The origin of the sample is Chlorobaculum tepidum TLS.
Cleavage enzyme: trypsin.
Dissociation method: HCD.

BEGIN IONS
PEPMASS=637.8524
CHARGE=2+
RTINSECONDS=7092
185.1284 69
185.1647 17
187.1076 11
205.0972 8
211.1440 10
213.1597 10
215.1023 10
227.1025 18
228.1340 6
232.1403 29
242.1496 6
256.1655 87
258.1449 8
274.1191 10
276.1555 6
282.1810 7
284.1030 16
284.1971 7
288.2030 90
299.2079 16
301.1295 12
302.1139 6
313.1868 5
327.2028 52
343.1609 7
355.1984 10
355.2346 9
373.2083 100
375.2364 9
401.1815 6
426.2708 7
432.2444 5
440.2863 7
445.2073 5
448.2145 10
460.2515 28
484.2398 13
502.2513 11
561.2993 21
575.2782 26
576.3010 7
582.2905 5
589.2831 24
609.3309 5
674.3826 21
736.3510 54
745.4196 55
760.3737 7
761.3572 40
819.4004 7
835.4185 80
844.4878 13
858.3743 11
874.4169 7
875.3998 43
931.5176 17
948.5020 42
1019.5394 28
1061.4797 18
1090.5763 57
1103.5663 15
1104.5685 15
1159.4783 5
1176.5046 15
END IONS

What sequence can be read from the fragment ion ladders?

Precursor record: m/z 637.8524 | charge 2+ | neutral mass 1273.690 Da.

y series from the C-terminal end, starting value H2O + H+ (19.018):
y2 276.1555: +257.1377 = tentatively E + K, or R + T, order unknown
y3 373.2083: +97.0528 = P
y4 502.2513: +129.0430 = E
y5 589.2831: +87.0318 = S
y6 736.3510: +147.0679 = F
y7 835.4185: +99.0675 = V
y8 948.5020: +113.0835 = L/I
y9 1019.5394: +71.0374 = A
y10 1090.5763: +71.0369 = A
Whole peptide (MH+) minus the last y ion: 184.12 = tentatively A + L/I, order unknown

The b series is read from the N-terminus and starts from a proton (1.007):
b2 185.1284: +184.1211 = tentatively A + L/I, order unknown
b3 256.1655: +71.0371 = A
b4 327.2028: +71.0373 = A
b5 440.2863: +113.0835 = L/I

These singly charged ions give only part of the sequence: [184.1211 Da]AALVFSEP[257.1377 Da]. Mass does not tell L from I, so L stands for either.

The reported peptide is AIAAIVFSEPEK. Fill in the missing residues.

- AI: calculated 184.121, observed 184.1211
- EK: calculated 257.138, observed 257.1377
The peptide's calculated mass is 1273.692 Da.

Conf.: 99%
Assigned peaks:
- b(2)+, 185.13
- internal IV-CO, 185.16
- internal IV, 213.16
- internal EP, 227.10
- b(3)+, 256.17
- y(2)-H2O+, 258.14
- y(2)+, 276.16
- internal AIV, 284.20
- a(4)+, 299.21
- b(4)+, 327.20
- y(3)-H2O+, 355.20
- internal AAIV, 355.23
- y(3)+, 373.21
- b(5)+, 440.29
- y(4)-H2O+, 484.24
- y(4)+, 502.25
- y(5)+, 589.28
- y(6)+, 736.35
- y(7)+, 835.42
- y(8)+, 948.50
- y(9)+, 1019.54
- y(10)+, 1090.58
Apparently also in the isolation window: GLGDSVALITDGR [z=2] - b(3)+ 228.13, y(2)+ 232.14, b(4)+ 343.16, y(4)+ 448.21, y(5)+ 561.30, y(6)+ 674.38, y(7)+ 745.42, y(8)+ 844.49, y(9)+ 931.52, y(11)+ 1103.57